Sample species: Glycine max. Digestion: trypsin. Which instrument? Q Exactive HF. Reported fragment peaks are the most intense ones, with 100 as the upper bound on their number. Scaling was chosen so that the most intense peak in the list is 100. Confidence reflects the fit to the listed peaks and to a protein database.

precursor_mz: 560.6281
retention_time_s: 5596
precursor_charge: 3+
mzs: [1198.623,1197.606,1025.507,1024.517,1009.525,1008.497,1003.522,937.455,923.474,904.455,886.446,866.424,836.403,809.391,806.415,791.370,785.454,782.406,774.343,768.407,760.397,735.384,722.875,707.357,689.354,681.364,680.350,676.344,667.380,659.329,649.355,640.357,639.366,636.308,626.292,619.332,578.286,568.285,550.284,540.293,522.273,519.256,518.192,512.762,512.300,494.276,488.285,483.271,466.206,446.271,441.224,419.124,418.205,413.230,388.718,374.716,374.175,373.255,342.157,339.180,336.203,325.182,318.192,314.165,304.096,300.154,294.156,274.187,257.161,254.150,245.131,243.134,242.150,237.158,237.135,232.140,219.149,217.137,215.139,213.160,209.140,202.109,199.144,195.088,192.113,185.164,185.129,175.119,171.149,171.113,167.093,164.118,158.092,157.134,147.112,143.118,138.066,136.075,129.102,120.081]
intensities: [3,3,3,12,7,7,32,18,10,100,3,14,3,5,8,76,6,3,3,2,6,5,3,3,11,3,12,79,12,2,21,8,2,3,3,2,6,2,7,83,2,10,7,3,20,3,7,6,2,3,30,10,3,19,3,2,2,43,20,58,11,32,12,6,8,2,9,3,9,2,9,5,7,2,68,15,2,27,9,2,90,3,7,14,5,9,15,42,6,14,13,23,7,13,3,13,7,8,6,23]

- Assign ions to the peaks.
  Imm-F 120.081
y1-NH3 158.092
GH-CO internal 167.093
VV-CO internal 171.149
y1 175.119
VI-CO internal 185.164
GH internal 195.088
VV internal 199.144
a2 209.140
VI internal 213.160
b2 237.135
y2-NH3 257.161
y2 274.187
GHV internal 294.156
DGM internal 304.096
b3-H2O 318.192
b3 336.203
b6++ 339.180
FGH internal 342.157
y3 373.255
b7++ 388.718
DGMD internal 419.124
VFGH internal 441.224
b4 483.271
y4 488.285
a5 512.300
b5 540.293
y6 676.344
y7-NH3 774.343
y7 791.370
y8-H2O 886.446
y8 904.455
y9 1003.522
y11 1197.606

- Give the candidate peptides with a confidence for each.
  - HVVFGHVIDGMDVVR (prob. 99%)
Likely interfering peptide: VDNHIGVAIAGLTADGR, 3+, precursor 560.30. Ions: y2 232.140, y4 418.205, b4 466.206, b6 636.308, y7 689.354, b7 735.384, y8 760.397, b8 806.415